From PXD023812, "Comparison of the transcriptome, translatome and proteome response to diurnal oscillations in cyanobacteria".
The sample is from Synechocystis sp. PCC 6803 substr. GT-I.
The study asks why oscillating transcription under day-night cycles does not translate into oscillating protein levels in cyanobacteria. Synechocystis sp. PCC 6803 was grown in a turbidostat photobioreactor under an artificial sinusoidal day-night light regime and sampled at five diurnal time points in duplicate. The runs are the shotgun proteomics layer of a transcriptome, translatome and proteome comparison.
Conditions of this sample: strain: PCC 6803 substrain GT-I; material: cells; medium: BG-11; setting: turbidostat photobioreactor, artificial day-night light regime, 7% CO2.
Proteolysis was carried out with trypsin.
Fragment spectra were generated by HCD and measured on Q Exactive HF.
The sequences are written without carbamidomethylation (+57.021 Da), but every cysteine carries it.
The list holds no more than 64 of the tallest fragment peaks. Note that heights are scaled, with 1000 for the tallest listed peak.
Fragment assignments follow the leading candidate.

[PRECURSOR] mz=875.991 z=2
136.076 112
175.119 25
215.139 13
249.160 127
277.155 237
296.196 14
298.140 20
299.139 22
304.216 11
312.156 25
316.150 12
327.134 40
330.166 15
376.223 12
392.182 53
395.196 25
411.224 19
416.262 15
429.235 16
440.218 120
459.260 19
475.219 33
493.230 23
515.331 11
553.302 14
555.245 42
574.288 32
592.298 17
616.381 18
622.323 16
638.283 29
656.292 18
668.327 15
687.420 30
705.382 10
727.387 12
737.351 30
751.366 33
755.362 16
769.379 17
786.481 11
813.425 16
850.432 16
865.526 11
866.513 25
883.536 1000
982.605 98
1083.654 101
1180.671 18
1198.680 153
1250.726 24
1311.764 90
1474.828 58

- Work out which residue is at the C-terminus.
  Arginine, written R.

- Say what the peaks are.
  {"175.119": "y1", "416.262": "y3", "515.331": "y4", "616.381": "y5", "687.420": "y6", "786.481": "y7", "883.536": "y8", "982.605": "y9", "1083.654": "y10", "1198.680": "y11", "1311.764": "y12", "1474.828": "y13", "277.155": "b2", "440.218": "b3", "553.302": "b4", "668.327": "b5", "769.379": "b6", "865.526": "y8-H2O", "866.513": "y8-NH3", "1180.671": "y11-H2O", "751.366": "b6-H2O", "850.432": "b7-H2O", "249.160": "a2", "296.196": "int VPV", "298.140": "int DTV-H2O", "299.139": "int YY-CO", "312.156": "int LDT-H2O", "316.150": "int DTV", "327.134": "int YY", "330.166": "int LDT", "392.182": "int YLD", "429.235": "int LDTV", "493.230": "int YLDT", "555.245": "int YYLD", "136.076": "immonium Y"}

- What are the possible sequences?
  IYYLDTVPVATVQLR - 99%

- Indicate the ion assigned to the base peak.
  m/z 883.536, ion y8, the last 8 residues (PVATVQLR), charge 1+.

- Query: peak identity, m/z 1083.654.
  Peak m/z 1083.654 -> y10: the last 10 residues (TVPVATVQLR), charge 1+.

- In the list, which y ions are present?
  y1, y3, y4, y5, y6, y7, y8, y9, y10, y11, y12 and y13.

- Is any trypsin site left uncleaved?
  Count: 0.